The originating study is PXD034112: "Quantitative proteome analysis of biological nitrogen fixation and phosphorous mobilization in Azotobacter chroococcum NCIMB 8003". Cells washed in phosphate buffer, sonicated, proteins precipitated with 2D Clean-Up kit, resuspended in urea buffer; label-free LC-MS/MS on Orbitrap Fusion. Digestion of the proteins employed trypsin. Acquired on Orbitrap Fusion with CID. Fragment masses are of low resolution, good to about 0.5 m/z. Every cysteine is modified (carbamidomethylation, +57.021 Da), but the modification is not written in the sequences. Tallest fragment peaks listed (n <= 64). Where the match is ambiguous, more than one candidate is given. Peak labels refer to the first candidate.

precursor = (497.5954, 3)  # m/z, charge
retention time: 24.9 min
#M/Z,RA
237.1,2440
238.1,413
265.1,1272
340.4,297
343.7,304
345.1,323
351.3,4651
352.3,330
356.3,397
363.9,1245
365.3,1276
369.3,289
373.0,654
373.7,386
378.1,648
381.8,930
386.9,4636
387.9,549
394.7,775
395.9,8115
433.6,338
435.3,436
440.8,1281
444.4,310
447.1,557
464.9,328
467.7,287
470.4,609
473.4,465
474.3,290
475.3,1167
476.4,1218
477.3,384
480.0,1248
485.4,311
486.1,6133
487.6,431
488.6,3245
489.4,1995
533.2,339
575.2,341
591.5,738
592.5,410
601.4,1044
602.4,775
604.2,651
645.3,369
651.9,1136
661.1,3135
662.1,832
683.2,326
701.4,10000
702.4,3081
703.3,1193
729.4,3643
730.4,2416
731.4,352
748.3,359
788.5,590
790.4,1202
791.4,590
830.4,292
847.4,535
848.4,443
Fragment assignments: 351.3 (y7^2); 386.9 (b7-H2O^2); 394.7 (y8^2); 395.9 (b7^2); 475.3 (y5); 575.2 (b5); 604.2 (y6); 651.9 (y12-H2O^2); 661.1 (y12^2); 701.4 (y7); 702.4 (y7 iso1); 788.5 (y8); 790.4 (b7); 791.4 (b7 iso1)
Candidate: GLKEM[Oxidation]QSPESVAAK 99%
Modifications: oxidation on M5 | Molecular formula: C62H107N17O23S | Calculated mass: 1489.7446 Da | Precursor error: +13.2 ppm | Backbone bonds with an ion: 6 of 13 | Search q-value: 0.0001 | Measured neutral mass: 1489.764 Da | Order not shown by the fragments: G1-L2, K3-M5, S10-K14